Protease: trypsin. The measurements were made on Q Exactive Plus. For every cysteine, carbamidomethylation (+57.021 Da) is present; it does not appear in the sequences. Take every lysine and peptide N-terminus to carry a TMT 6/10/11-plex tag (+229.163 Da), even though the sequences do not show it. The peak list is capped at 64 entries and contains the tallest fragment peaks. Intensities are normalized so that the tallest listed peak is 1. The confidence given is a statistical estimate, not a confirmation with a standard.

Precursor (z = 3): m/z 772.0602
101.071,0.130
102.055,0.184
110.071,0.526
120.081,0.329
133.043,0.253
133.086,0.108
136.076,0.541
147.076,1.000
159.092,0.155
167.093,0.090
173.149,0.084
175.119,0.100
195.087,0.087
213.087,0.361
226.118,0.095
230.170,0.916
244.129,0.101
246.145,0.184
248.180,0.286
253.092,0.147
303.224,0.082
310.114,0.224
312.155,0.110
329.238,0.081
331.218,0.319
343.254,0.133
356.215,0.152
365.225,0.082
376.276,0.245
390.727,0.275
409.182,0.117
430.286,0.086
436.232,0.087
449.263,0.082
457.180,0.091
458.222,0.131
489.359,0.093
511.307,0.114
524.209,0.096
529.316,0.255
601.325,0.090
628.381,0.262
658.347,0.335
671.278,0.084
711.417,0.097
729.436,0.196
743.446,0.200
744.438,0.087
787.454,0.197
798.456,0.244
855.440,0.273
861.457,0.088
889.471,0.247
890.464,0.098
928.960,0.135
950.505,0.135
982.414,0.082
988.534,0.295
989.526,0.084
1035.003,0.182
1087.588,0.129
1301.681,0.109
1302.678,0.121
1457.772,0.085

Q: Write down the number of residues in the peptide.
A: The peptide has 19 residues.

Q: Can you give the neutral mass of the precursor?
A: The m/z less the proton mass (1.00728), all multiplied by 3, is 2313.159 Da.

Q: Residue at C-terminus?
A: Glutamine (Q).

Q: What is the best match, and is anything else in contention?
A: TPTVTCVVVDVGHDFPDVQ 99%

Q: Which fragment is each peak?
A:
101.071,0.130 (imm(Q))
102.055,0.184 (?)
110.071,0.526 (imm(H))
120.081,0.329 (imm(F))
133.043,0.253 (imm(C(cam)))
133.086,0.108 (?)
136.076,0.541 (?)
147.076,1.000 (y1)
159.092,0.155 (?)
167.093,0.090 (?)
173.149,0.084 (?)
175.119,0.100 (?)
195.087,0.087 (?)
213.087,0.361 (?)
226.118,0.095 (?)
230.170,0.916 (intact tag)
244.129,0.101 (?)
246.145,0.184 (y2)
248.180,0.286 (?)
253.092,0.147 (?)
303.224,0.082 (a1)
310.114,0.224 (int GHD)
312.155,0.110 (int PDV)
329.238,0.081 (?)
331.218,0.319 (b1)
343.254,0.133 (?)
356.215,0.152 (?)
365.225,0.082 (?)
376.276,0.245 (?)
390.727,0.275 (?)
409.182,0.117 (int DVGH)
430.286,0.086 (?)
436.232,0.087 (?)
449.263,0.082 (?)
457.180,0.091 (int GHDF)
458.222,0.131 (y4)
489.359,0.093 (?)
511.307,0.114 (b3-H2O)
524.209,0.096 (?)
529.316,0.255 (b3)
601.325,0.090 (?)
628.381,0.262 (b4)
658.347,0.335 (?)
671.278,0.084 (?)
711.417,0.097 (b5-H2O)
729.436,0.196 (b5)
743.446,0.200 (?)
744.438,0.087 (?)
787.454,0.197 (?)
798.456,0.244 (?)
855.440,0.273 (b14²⁺)
861.457,0.088 (?)
889.471,0.247 (b6)
890.464,0.098 (?)
928.960,0.135 (b15²⁺)
950.505,0.135 (?)
982.414,0.082 (?)
988.534,0.295 (b7)
989.526,0.084 (?)
1035.003,0.182 (b17²⁺)
1087.588,0.129 (b8)
1301.681,0.109 (b10)
1302.678,0.121 (b10+i)
1457.772,0.085 (b12)